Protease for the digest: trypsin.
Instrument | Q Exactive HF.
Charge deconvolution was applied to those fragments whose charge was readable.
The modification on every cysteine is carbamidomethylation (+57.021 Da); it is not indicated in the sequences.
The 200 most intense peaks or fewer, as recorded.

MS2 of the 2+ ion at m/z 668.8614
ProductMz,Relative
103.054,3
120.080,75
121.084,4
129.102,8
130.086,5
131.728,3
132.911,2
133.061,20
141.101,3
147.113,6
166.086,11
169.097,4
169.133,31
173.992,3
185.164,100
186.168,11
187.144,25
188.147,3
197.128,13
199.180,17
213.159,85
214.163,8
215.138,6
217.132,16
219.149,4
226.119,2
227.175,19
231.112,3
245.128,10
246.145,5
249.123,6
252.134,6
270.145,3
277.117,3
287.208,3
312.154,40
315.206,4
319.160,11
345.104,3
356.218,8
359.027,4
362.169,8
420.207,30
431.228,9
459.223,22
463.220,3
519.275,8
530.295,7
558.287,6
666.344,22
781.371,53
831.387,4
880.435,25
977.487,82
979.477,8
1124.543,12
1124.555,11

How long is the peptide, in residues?
A total of 12 residues.

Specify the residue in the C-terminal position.
K = lysine.

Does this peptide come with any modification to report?
Nope.

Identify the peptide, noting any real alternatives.
IVFPVDFVTGDK
Estimated probability: 99%

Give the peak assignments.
[(147.113, "y1"), (319.160, "y3"), (420.207, "y4"), (519.275, "y5"), (666.344, "y6"), (781.371, "y7"), (880.435, "y8"), (977.487, "y9"), (1124.555, "y10"), (213.159, "b2"), (129.102, "y1-H2O"), (130.086, "y1-NH3"), (185.164, "a2"), (169.133, "internal PV-CO"), (197.128, "internal PV"), (217.132, "internal FP-CO"), (245.128, "internal FP"), (312.154, "internal PVD"), (362.169, "internal VDF"), (459.223, "internal FPVD"), (463.220, "internal DFVT"), (558.287, "internal PVDFV"), (120.080, "Imm-F"), (121.084, "Imm-F iso1"), (186.168, "a2 iso1"), (214.163, "b2 iso1")]